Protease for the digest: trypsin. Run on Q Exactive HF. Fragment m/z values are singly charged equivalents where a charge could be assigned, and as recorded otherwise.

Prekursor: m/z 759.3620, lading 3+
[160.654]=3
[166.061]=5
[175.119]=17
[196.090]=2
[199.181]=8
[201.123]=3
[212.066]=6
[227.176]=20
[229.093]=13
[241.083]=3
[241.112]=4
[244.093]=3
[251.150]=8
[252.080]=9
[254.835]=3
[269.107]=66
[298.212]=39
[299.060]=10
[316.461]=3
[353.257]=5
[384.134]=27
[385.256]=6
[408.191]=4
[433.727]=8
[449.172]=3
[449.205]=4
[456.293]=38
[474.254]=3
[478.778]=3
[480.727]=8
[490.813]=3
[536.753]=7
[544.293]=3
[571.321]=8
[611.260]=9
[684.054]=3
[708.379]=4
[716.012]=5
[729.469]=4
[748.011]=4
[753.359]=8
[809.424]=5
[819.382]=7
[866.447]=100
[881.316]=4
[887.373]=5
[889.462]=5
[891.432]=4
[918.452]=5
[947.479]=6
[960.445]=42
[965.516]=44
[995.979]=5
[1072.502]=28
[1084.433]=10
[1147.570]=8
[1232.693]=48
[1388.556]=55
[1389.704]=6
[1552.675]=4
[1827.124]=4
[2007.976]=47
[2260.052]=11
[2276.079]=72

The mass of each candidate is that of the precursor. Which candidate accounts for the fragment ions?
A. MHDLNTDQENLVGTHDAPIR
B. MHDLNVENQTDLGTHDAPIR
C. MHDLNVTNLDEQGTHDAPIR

A, sequence MHDLNTDQENLVGTHDAPIR. Compare the matched b and y ions: 14 for A, 12 for B and 12 for C.

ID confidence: secure
Identified fragments: 175.12 = y1 | 241.11 = a2 | 244.09 = int(DQ) | 269.11 = b2 | 384.13 = b3 | 385.26 = y3 | 433.73 = y8++ | 456.29 = y4 | 474.25 = y9-H2O++ | 571.32 = y5 | 611.26 = b5 | 708.38 = y6 | 753.36 = precursor-H2O+++ | 809.42 = y7 | 866.45 = y8 | 965.52 = y9 | 995.98 = y18-NH3++ | 1084.43 = b9 | 2007.98 = y18 | 2276.08 = precursor